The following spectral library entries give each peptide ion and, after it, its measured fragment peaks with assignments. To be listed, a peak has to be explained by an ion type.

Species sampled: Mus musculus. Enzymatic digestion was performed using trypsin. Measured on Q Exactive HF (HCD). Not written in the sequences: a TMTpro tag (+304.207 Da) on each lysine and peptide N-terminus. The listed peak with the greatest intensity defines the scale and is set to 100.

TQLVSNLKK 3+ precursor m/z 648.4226
305.215 40 cleaved tag
406.263 25 b(1)
451.321 100 y(1)
534.322 26 b(2)
599.396 18 y(5)²⁺
619.413 10 a(3)
746.475 28 b(4)
833.504 9 b(5)
883.626 9 y(2)
947.553 16 b(6)
1060.638 10 b(7)
1197.785 17 y(5)
1296.858 11 y(6)
Confidence: 0.99

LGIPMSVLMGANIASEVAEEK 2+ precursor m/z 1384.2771
305.215 6 cleaved tag
390.305 8 a(1)
418.300 33 b(1)
451.323 25 y(1)
475.322 83 b(2)
560.412 42 a(3)
580.366 7 y(2)
588.408 100 b(3)
709.409 20 y(3)
780.445 34 y(4)
879.514 11 y(5)
903.536 9 b(6)
1095.591 7 y(7)
1115.690 7 b(8)
1166.629 21 y(8)
1303.748 7 b(10)
Confidence: 0.99

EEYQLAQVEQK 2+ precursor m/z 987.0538
305.216 23 cleaved tag
434.260 24 b(1)
451.322 100 y(1)
468.280 28 y(5)²⁺
563.304 25 b(2)
579.384 7 y(2)
690.417 6 y(3)-H2O
698.375 7 a(3)
708.426 22 y(3)
726.367 22 b(3)
807.495 19 y(4)
826.430 19 a(4)
854.427 48 b(4)
967.512 38 b(5)
1006.592 9 y(6)
1038.549 32 b(6)
1166.606 24 b(7)
Confidence: 0.99

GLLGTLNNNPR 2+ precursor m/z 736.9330
112.088 28 imm R-NH3
158.093 10 y(1)-NH3
175.119 31 y(1)
255.146 100 y(2)-NH3
272.172 89 y(2)
305.215 12 cleaved tag
362.236 46 b(1)
369.189 47 y(3)-NH3
386.217 17 y(3)
447.327 19 a(2)
475.321 64 b(2)
483.233 21 y(4)-NH3
500.259 23 y(4)
560.410 9 a(3)
588.406 68 b(3)
597.275 22 y(5)-NH3
614.302 23 y(5)
645.429 21 b(4)
718.484 10 a(5)
727.387 8 y(6)
728.467 19 b(5)-H2O
746.476 52 b(5)
828.436 18 y(7)
859.563 11 b(6)
885.456 68 y(8)
973.606 8 b(7)
998.541 31 y(9)
1111.628 7 y(10)
1201.693 9 b(9)
Confidence: 0.99